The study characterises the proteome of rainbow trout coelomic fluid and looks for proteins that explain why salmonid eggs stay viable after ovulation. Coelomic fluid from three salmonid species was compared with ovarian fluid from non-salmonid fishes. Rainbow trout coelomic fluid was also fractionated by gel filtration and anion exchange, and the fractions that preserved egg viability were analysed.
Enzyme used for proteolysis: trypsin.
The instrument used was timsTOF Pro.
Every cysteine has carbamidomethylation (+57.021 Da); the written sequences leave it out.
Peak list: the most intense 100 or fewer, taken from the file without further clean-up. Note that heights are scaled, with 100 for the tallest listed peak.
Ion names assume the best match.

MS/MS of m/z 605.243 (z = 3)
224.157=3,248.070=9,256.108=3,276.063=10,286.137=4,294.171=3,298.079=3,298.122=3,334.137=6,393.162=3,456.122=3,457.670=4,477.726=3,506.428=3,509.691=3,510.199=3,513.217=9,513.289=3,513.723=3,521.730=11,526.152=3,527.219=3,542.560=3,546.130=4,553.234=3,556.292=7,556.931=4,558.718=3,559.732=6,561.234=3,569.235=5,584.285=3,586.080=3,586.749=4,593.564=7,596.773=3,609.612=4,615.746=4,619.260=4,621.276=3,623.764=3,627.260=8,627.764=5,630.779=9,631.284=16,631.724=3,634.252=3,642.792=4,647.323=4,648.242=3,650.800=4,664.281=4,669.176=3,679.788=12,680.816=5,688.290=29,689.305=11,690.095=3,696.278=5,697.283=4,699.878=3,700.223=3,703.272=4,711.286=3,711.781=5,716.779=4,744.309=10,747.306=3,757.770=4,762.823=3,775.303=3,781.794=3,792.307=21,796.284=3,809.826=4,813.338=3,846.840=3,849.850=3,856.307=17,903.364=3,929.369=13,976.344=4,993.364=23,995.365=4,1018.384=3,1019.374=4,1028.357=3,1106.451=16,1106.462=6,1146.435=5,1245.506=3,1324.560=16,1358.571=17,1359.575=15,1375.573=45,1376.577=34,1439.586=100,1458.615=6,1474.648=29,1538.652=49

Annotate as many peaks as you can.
{"696.28": "y5", "856.31": "y6", "993.36": "y7", "1106.45": "y8", "627.26": "y9²⁺", "1324.56": "y10", "1439.59": "y11", "1538.65": "y12", "849.85": "y13²⁺", "276.06": "b2", "559.73": "b9²⁺", "792.31": "y6-CH4SO", "929.37": "y7-CH4SO", "976.34": "y7-NH3", "711.29": "y11-H2O²⁺", "711.78": "y11-NH3²⁺", "1474.65": "y12-CH4SO", "248.07": "a2", "286.14": "VDA internal", "334.14": "DAF internal", "627.76": "y9²⁺ 13C", "697.28": "y5 13C"}

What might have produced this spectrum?
DCVDAFLHCCNQM[Oxidation]K
Assignment confidence: almost certain, 99%

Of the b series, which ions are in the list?
b2 and b9.

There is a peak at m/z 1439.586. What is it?
m/z 1439.586: y11, the last 11 residues (DAFLHCCNQMK), charge 1+.